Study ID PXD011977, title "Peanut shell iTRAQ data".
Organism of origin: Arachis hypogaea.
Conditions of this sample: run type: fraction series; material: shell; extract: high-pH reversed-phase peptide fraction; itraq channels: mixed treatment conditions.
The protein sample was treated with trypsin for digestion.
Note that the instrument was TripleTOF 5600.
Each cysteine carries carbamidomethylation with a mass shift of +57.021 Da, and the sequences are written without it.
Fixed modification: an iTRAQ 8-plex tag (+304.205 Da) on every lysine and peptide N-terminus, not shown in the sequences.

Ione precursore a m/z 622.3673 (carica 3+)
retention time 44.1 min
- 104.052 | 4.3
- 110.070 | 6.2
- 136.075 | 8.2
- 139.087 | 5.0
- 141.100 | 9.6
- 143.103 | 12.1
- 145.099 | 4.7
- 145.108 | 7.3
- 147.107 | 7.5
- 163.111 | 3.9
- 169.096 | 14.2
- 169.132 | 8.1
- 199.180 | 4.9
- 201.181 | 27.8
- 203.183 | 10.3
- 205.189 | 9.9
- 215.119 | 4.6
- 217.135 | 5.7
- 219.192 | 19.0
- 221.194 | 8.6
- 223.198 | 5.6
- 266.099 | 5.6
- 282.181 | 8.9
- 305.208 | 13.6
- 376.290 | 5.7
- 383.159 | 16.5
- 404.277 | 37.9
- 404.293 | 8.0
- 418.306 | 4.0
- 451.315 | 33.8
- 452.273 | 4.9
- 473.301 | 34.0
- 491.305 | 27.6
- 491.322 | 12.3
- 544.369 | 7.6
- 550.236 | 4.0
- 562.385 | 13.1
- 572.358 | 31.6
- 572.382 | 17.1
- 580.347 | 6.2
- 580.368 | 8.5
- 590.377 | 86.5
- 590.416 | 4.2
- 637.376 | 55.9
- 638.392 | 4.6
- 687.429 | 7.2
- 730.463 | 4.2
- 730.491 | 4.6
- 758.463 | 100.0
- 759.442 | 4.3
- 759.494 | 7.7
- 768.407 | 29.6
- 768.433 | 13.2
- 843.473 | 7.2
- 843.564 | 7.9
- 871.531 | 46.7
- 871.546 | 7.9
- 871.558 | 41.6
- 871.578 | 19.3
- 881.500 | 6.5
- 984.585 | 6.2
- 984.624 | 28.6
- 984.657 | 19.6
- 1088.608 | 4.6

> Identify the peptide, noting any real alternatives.
- VSVPALLIMGEK, probability 99%

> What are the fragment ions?
b5 at 758.46; b3 at 590.38; y3 at 637.38; b6 at 871.56; b1 at 404.28; b2-H2O at 473.30; y1 at 451.32; b3-H2O at 572.36; y4 at 768.41; b7 at 984.62; b2 at 491.31; PA internal at 169.10; tag ion at 305.21; a3 at 562.39; PA-CO internal at 141.10; PAL internal at 282.18; y2 at 580.37; a6 at 843.56; b4 at 687.43; y5 at 881.50; a1 at 376.29; y9 2+ at 638.39; imm. M at 104.05; a5 at 730.46

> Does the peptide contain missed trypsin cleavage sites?
No missed cleavages.

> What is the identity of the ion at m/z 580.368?
The peak at m/z 580.368 is the ion y2, which here means the last 2 residues (EK), charge 1+.

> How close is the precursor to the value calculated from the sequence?
A theoretical m/z of 622.3845 puts the error at -27.7 ppm.